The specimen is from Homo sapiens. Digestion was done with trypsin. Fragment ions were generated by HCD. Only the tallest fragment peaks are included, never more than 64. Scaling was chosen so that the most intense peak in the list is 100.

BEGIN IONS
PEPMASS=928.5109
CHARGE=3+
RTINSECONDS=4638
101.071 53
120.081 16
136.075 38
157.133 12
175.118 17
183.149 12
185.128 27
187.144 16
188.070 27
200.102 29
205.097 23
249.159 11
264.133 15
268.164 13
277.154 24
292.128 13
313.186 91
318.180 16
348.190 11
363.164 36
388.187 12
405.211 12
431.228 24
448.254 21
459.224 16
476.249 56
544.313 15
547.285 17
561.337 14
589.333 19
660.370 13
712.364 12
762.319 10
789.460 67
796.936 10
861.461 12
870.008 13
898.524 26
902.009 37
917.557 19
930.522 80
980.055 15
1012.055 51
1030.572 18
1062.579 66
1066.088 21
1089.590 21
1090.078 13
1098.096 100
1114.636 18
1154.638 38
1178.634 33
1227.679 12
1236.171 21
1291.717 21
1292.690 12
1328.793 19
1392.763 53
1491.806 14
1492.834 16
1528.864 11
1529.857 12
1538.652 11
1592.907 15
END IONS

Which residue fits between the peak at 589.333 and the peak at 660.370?
The gap comes to 71.037. The residue that fits is alanine (A), residue mass 71.037.

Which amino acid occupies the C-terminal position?
R, arginine.

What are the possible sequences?
IAQYLATYGPITVTINM(ox)KPLQLYR, 99%

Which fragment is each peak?
mz,ion
175.118,y1
789.460,y6
917.557,y7
1178.634,y9
1291.717,y10
1392.763,y11
796.936,y13^2
902.009,y15^2
930.522,y16^2
1012.055,y17^2
1062.579,y18^2
1098.096,y19^2
1154.638,y20^2
1236.171,y21^2
185.128,b2
313.186,b3
476.249,b4
589.333,b5
660.370,b6
1292.690,b12
1114.636,y9-CH4SO
870.008,y15-CH4SO^2
898.524,y16-CH4SO^2
980.055,y17-CH4SO^2
1030.572,y18-CH4SO^2
1089.590,y19-NH3^2
459.224,b4-NH3
157.133,a2
448.254,a4
561.337,a5
200.102,internal AQ
249.159,internal YL-CO
264.133,internal QY-CO
268.164,internal GPI
277.154,internal YL
292.128,internal QY
348.190,internal YLA
363.164,internal AQY
405.211,internal QYL
431.228,internal YGPI
101.071,Imm-Q
136.075,Imm-Y

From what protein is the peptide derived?
Cathepsin W (CTSW, P56202), residues 250 to 273.

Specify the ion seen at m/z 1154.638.
m/z: 1154.638 | Ion: y20^2 | Description: the last 20 residues (LATYGPITVTINMKPLQLYR), charge 2+

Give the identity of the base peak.
That peak, m/z 1098.096, is y19^2: the last 19 residues (ATYGPITVTINMKPLQLYR), charge 2+.